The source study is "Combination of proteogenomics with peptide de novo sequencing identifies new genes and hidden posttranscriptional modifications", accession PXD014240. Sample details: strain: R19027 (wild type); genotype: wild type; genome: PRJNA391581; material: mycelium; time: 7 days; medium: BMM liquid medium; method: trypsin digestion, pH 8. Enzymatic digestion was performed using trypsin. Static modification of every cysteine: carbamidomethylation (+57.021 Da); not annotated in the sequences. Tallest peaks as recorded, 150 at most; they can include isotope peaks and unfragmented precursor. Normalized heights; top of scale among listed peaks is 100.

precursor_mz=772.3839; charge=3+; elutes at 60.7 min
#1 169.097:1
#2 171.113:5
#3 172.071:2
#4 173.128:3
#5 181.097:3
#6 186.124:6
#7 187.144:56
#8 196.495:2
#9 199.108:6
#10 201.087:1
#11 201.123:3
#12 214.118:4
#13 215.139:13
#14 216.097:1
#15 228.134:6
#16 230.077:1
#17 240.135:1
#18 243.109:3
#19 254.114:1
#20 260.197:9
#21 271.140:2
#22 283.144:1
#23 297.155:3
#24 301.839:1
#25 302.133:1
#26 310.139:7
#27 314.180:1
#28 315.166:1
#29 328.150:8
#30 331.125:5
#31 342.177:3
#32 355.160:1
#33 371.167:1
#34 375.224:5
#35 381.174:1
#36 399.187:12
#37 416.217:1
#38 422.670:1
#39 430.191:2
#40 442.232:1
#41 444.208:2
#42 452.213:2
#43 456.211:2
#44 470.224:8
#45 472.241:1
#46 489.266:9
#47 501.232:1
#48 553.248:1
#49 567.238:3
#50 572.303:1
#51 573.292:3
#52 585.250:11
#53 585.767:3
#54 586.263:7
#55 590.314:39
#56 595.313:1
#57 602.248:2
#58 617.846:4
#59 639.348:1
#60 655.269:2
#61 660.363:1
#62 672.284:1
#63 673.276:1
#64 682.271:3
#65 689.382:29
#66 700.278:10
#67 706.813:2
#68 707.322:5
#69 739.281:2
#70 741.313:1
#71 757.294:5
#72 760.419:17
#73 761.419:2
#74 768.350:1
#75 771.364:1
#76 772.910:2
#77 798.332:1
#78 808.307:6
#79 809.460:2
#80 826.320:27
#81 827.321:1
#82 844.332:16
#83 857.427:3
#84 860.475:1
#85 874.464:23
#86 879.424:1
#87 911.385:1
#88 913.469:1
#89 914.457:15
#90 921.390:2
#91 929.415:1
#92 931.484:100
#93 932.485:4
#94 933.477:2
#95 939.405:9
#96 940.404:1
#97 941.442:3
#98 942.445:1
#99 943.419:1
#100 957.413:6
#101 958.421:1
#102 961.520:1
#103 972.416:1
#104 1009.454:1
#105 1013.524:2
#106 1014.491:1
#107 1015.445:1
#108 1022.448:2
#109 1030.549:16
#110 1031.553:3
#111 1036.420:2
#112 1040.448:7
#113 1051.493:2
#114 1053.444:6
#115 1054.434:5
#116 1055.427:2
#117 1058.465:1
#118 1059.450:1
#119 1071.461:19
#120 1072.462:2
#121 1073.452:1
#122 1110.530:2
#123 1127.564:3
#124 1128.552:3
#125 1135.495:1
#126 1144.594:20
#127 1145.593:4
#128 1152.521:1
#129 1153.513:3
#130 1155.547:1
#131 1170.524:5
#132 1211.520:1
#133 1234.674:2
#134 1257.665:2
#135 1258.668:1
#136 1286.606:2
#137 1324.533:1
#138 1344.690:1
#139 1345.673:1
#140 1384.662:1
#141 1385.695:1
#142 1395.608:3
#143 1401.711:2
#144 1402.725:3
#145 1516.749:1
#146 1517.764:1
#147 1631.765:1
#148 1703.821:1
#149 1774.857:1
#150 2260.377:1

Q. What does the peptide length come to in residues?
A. Residues: 23.

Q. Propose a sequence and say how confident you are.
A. TIPTEAADDGSLNVGNAVTNDLK
Confidence in the match: near certain

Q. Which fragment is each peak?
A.
260.197: y2
375.224: y3
489.266: y4
590.314: y5
689.382: y6
760.419: y7
874.464: y8
931.484: y9
1030.549: y10
1144.594: y11
1516.749: y15
215.139: b2
1058.465: b11
1384.662: b14
472.241: y4-NH3
572.303: y5-H2O
573.292: y5-NH3
857.427: y8-NH3
913.469: y9-H2O
914.457: y9-NH3
1013.524: y10-NH3
1127.564: y11-NH3
595.313: b6-H2O
1040.448: b11-H2O
187.144: a2
171.113: int(AV)
172.071: int(GN)
173.128: int(SL-CO)
181.097: int(PT-H2O)
186.124: int(NV-CO)
199.108: int(PT)
201.087: int(EA)
201.123: int(SL)
214.118: int(NV)
216.097: int(TN)
228.134: int(LN)
230.077: int(ND)
243.109: int(GNA)
271.140: int(NVG)
297.155: int(SLN-H2O)
302.133: int(TEA)
310.139: int(PTE-H2O)
315.166: int(SLN)
328.150: int(PTE)
331.125: int(TND)
342.177: int(VGNA)
399.187: int(PTEA)
430.191: int(VTND)
444.208: int(TNDL)
470.224: int(PTEAA)
585.250: int(PTEAAD)
761.419: y7 isotope
932.485: y9 isotope
1031.553: y10 isotope
1145.593: y11 isotope
1517.764: y15 isotope

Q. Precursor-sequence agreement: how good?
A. Calculated m/z 772.3836 implies an error of +0.4 ppm.